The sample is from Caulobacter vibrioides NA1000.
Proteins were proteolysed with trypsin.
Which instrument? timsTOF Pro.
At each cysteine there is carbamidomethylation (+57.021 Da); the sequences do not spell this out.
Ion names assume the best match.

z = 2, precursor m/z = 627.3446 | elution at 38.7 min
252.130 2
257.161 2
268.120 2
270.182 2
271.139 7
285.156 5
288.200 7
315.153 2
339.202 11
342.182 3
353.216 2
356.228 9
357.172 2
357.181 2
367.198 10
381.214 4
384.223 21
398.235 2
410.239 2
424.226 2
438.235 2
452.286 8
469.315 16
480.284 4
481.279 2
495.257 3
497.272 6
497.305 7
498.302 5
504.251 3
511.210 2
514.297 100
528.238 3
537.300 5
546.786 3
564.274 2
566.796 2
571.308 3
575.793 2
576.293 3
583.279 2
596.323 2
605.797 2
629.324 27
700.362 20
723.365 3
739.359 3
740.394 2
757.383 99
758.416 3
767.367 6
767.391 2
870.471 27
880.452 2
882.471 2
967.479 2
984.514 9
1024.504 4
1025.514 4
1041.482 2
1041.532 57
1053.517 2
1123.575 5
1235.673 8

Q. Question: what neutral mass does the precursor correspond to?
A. With 1.00728 as the proton mass, (m/z − 1.00728) × 2 = 1252.675 Da.

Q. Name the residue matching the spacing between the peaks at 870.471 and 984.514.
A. The interval measures 114.043 and matches asparagine (N), residue mass 114.043.

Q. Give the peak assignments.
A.
- 288.200: y2
- 514.297: y4
- 629.324: y5
- 700.362: y6
- 757.383: y7
- 870.471: y8
- 984.514: y9
- 1041.532: y10
- 270.182: b3
- 384.223: b4
- 497.305: b5
- 740.394: b8
- 497.272: y4-NH3
- 967.479: y9-NH3
- 1024.504: y10-NH3
- 1123.575: y11-NH3
- 367.198: b4-NH3
- 480.284: b5-NH3
- 537.300: b6-NH3
- 723.365: b8-NH3
- 356.228: a4
- 469.315: a5
- 271.139: int(VGN)
- 285.156: int(GNL)
- 1025.514: y10-NH3 M+1

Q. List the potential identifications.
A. LVGNLGADPEIR
Probability: 99%